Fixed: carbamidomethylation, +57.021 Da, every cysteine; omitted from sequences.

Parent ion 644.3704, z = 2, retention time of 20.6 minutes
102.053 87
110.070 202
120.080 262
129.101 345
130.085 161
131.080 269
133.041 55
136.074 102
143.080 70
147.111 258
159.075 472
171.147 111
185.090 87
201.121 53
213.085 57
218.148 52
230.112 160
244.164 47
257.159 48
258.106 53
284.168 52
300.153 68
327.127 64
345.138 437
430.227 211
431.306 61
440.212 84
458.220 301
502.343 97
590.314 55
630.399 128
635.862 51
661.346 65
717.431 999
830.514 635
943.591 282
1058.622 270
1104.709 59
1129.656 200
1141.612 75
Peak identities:
129.101 → y1-18
130.085 → y1-17
131.080 → a2
143.080 → internal-AA
147.111 → y1
159.075 → b2
201.121 → internal-IS
230.112 → b3
258.106 → internal-AAD
300.153 → internal-ADL
327.127 → b4-18
345.138 → b4
430.227 → a5
431.306 → y3
440.212 → b5-18
458.220 → b5
502.343 → y4
630.399 → y5
717.431 → y6
830.514 → y7
943.591 → y8
1058.622 → y9
1129.656 → y10
1141.612 → b11
First choice: SAADLISQARKK
Confidence: 99%
Chemical formula: C54H98N18O18
Calculated monoisotopic mass: 1286.7306 Da
Cleavages seen: 9 of 11
Taxon: Homo sapiens
Neutral mass: 1286.726 Da

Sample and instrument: Sample species: Homo sapiens. Digestion: trypsin. The method of fragmentation was HCD.